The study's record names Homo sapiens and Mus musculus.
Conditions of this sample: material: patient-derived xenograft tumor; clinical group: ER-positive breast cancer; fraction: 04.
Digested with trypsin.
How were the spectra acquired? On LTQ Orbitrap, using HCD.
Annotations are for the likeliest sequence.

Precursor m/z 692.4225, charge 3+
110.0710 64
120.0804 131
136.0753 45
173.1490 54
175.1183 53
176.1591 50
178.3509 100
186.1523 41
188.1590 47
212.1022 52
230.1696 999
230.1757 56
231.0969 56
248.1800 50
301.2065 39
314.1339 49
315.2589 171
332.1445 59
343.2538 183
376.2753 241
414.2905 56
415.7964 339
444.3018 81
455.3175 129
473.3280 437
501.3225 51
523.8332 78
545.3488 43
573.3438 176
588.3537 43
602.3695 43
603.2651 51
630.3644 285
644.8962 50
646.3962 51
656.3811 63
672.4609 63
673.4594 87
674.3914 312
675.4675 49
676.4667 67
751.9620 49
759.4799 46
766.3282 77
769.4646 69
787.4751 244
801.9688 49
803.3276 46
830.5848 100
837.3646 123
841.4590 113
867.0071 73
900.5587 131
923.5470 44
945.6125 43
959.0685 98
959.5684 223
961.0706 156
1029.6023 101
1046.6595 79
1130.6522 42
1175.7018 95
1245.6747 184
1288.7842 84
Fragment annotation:
376.2753 → y1 +K(tmt)
473.3280 → y2 +P
830.5848 → y3 +K(tmt)
415.7964 → y3^2+
945.6125 → y4 +D
1046.6595 → y5 +T
523.8332 → y5^2+
1175.7018 → y6 +E
588.3537 → y6^2+
1288.7842 → y7 +I
644.8962 → y7^2+
751.9620 → y9^2+ +TI
867.0071 → y11^2+ +TE
343.2538 → b1 +(tmt)-I
444.3018 → b2 +T
573.3438 → b3 +E
674.3914 → b4 +T
787.4751 → b5 +I
900.5587 → b6 +I
1029.6023 → b7 +E
1130.6522 → b8 +T
1245.6747 → b9 +D
801.9688 → b10^2+ +K(tmt)
455.3175 → y2-H2O
656.3811 → b4-H2O
769.4646 → b5-H2O
315.2589 → a1
545.3488 → a3
646.3962 → a4
759.4799 → a5
231.0969 → int. TE
314.1339 → int. TET-H2O
332.1445 → int. TET
230.1696 → intact tag
Potential peptides:
1) (tmt)-ITETIIETDK(tmt)PK(tmt) 0.99
Mods: a TMT 6/10/11-plex tag on the N-terminus, a TMT 6/10/11-plex tag on K10 and a TMT 6/10/11-plex tag on K12 | Elemental formula: C85[13C]12H166N17[15N]3O28 | Calculated mass: 2074.2494 Da | Matched intensity: 67% | Bonds covered: 11 of 11 | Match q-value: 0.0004